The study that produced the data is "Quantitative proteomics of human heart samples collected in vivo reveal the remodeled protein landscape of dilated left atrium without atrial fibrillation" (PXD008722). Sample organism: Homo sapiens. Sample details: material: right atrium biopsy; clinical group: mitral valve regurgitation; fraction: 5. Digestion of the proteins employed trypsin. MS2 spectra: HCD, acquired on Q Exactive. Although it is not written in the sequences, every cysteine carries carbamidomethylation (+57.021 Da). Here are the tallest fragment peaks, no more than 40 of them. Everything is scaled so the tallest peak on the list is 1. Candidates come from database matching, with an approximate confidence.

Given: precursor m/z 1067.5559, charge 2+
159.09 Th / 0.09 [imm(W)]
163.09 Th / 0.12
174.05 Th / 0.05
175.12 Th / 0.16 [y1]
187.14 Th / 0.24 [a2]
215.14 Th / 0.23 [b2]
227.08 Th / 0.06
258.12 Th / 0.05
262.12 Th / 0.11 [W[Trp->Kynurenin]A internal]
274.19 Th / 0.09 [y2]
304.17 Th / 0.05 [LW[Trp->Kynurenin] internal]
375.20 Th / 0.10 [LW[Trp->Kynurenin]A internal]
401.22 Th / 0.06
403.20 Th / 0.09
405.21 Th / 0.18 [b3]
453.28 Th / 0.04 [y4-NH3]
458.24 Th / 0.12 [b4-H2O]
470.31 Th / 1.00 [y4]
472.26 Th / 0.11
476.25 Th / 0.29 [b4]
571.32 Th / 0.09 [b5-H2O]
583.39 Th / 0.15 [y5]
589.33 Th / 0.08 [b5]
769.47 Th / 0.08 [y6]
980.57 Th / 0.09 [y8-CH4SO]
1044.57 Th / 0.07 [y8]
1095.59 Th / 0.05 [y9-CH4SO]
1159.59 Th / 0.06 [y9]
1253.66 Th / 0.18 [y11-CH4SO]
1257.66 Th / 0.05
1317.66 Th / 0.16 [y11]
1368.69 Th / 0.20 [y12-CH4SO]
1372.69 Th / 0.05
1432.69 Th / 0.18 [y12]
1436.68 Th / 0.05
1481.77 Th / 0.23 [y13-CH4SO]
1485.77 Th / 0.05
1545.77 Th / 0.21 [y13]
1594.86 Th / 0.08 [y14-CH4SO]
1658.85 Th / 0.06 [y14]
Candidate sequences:
1. TLW[Trp->Kynurenin]AILDGTDQM[Oxidation]WLPVVR	probable
Molecular formula: C97H152N24O28S
Share of listed intensity explained: 86%
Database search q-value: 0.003
Taxon: Homo sapiens
Precursor neutral mass: 2133.097 Da
Residues the ladder does not order: T1-L2, G8-T9, Q11-M12, P15-V16